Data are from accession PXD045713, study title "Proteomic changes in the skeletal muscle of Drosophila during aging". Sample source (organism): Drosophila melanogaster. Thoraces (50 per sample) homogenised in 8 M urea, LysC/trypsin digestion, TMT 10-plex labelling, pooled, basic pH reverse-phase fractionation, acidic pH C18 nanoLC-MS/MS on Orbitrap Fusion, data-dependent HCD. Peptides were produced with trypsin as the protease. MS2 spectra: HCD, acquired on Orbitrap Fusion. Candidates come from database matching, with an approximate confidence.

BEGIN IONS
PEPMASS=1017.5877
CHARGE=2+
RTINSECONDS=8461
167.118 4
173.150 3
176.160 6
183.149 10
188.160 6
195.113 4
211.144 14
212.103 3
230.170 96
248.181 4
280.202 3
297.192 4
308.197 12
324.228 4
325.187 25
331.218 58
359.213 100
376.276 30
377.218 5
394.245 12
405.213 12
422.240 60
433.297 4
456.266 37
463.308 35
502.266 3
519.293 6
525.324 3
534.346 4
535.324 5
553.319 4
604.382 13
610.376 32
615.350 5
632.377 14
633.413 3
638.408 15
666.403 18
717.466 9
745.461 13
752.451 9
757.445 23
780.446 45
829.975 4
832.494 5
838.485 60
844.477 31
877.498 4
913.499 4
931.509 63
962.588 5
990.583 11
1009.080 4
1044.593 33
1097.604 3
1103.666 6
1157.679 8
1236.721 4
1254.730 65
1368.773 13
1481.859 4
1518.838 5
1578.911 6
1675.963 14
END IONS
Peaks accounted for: {"int PP-CO": 167.118, "int PL-CO": 183.149, "int PP": 195.113, "int PL": 211.144, "int NP": 212.103, "intact tag": 230.170, "int PPL": 308.197, "int PLL": 324.228, "int PLN": 325.187, "a1": 331.218, "b1": 359.213, "y1": 376.276, "int PPLN": 422.240, "b2": 456.266, "y2": 463.308, "int PPLNP": 519.293, "a3": 525.324, "int PLNPL": 535.324, "b3": 553.319, "y3": 610.376, "int PPLNPL": 632.377, "a4": 638.408, "b4": 666.403, "a5": 752.451, "y4": 757.445, "b5": 780.446, "y13-NH3++": 829.975, "y13++": 838.485, "y5": 844.477, "b6": 877.498, "y6-H2O": 913.499, "y6": 931.509, "a7": 962.588, "b7": 990.583, "p-NH3++": 1009.080, "y7": 1044.593, "b8": 1103.666, "y8": 1157.679, "y9-H2O": 1236.721, "y9": 1254.730, "y10": 1368.773, "y11": 1481.859, "y12": 1578.911, "y13": 1675.963}
Possible peptides:
#1 [+229.1629]-EPPLNPLLSSFFSK[+229.1629] (firm)
Modifications: a TMT 6/10/11-plex tag on the N-terminus and a TMT 6/10/11-plex tag on K14; Elemental formula: C91[13C]8H154N18[15N]2O25; Explained intensity: 89%; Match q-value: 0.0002; Taxon: Drosophila melanogaster